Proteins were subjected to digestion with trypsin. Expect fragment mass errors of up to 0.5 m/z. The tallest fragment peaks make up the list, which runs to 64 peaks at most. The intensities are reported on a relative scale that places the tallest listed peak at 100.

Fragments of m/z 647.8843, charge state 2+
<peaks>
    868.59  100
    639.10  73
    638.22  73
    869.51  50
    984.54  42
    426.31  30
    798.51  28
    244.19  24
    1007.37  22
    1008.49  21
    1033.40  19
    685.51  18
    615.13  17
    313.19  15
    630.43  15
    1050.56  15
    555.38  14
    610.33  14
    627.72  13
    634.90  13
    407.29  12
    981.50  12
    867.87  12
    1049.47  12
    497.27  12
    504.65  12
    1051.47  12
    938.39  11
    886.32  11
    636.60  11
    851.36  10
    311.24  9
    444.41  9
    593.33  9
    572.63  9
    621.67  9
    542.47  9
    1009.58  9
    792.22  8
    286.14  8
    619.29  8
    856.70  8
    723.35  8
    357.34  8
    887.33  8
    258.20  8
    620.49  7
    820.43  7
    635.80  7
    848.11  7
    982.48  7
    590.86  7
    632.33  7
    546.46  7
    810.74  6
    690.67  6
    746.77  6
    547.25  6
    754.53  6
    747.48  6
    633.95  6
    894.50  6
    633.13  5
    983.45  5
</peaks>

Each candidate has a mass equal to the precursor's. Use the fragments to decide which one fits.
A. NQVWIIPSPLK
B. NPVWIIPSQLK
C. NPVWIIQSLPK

The peptide is NPVWIIQSLPK (C).

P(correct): 90%
Assigned peaks: {"244.19": "y2", "357.34": "y3", "444.41": "y4", "685.51": "y6", "798.51": "y7", "984.54": "y8", "542.47": "y9++", "590.86": "y10++", "311.24": "b3", "497.27": "b4", "610.33": "b5", "723.35": "b6", "851.36": "b7", "938.39": "b8", "426.31": "y4-H2O", "593.33": "b5-NH3", "639.10": "precursor-H2O++"}